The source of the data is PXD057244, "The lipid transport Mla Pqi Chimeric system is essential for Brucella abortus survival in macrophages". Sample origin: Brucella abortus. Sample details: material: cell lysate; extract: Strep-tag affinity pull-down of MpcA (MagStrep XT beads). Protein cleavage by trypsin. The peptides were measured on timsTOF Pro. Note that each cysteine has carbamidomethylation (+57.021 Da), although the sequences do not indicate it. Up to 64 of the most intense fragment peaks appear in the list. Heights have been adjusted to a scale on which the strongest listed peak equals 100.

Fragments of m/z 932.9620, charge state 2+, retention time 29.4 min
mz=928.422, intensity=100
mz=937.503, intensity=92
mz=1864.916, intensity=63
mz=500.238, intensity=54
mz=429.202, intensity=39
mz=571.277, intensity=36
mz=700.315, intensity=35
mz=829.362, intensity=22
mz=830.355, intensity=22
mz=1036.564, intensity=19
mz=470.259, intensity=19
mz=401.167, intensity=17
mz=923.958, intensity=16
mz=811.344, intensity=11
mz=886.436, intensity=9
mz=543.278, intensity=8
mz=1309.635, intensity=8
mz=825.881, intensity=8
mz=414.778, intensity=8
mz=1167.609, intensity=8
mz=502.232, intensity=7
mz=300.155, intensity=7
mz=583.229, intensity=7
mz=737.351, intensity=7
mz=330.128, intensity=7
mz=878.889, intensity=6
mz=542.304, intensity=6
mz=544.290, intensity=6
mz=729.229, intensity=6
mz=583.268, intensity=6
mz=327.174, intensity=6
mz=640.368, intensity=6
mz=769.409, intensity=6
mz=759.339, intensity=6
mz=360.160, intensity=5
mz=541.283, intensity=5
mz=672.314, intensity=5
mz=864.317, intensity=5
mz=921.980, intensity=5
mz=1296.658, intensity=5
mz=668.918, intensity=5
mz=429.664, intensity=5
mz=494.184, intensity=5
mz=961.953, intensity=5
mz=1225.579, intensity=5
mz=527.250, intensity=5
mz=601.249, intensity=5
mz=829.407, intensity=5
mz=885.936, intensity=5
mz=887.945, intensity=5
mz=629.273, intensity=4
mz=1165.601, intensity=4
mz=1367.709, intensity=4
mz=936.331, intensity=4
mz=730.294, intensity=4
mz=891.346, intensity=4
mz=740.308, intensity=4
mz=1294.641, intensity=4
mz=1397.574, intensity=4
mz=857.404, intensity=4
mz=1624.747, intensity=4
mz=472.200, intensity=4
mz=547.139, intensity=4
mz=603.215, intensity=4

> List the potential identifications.
AVEEAAEEVPAEVAPEPK, probability 0.99

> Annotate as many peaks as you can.
- b9, 928.422
- y9, 937.503
- precursor, 1864.916
- b5, 500.238
- b4, 429.202
- b6, 571.277
- b7, 700.315
- b8, 829.362
- y10, 1036.564
- y4, 470.259
- internal-EEAA, 401.167
- precursor-H2O++, 923.958
- b8-H2O, 811.344
- a6, 543.278
- b3, 300.155
- internal-EEA, 330.128
- y6, 640.368
- y7, 769.409
- b12, 1225.579
- y11, 1165.601
- y12, 1294.641